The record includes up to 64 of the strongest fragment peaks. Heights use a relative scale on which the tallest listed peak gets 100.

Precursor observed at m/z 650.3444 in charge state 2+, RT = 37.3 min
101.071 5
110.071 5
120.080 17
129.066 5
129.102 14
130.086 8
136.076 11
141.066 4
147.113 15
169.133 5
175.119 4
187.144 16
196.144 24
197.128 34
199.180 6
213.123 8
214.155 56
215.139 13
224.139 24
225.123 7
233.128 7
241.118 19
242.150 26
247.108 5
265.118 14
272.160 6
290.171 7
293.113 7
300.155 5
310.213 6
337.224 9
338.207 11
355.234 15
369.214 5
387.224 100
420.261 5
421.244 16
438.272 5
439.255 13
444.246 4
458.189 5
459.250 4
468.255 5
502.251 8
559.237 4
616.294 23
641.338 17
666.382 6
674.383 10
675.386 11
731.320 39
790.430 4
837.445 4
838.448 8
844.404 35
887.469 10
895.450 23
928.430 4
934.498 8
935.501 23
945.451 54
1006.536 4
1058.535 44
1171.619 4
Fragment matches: y1 +K 147.113 | y2 +E[+14.0157] 290.171 | y3 +P 387.224 | y4 +D 502.251 | y5 +N 616.294 | y6 +D 731.320 | y7 +L 844.404 | y8 +T 945.451 | y9 +L 1058.535 | y10 +L 1171.619 | b2 +QL 242.150 | b3 +L 355.234 | y1-18 129.102 | y1-17 130.086 | y2-18 272.160 | y3-18 369.214 | y8-17 928.430 | b2-18 224.139 | b2-17 225.123 | b3-18 337.224 | b3-17 338.207 | b4-18 438.272 | b4-17 439.255 | b6-18 666.382 | b8-18 895.450 | a1 101.071 | a2 214.155 | p-18^2 641.338 | internal-LT-28 187.144 | internal-LT-18 197.128 | internal-PE[+14.0157]-28 213.123 | internal-LT 215.139 | internal-PE[+14.0157] 241.118 | internal-LDND 458.189
Best hit: QLLTLDNDPE[+14.0157]K (90%)
Calculated mass: 1298.6718 Da; Error: +1.9 ppm; Bonds covered: 10 of 10

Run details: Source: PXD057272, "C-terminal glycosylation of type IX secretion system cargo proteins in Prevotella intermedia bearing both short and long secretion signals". Sample origin: Prevotella intermedia ATCC 25611 = DSM 20706. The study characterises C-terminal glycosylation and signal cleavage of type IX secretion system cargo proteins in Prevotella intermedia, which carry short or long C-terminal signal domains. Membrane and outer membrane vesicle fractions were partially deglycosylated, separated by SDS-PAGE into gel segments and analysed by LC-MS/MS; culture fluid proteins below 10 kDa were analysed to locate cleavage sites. Conditions of this sample: strain: ATCC 25611; medium: brain-heart infusion and tryptic soy broth with hemin, vitamin K and cysteine; time: 24 h growth. Proteolysis was carried out with trypsin. The peptides were measured on Orbitrap Fusion Lumos.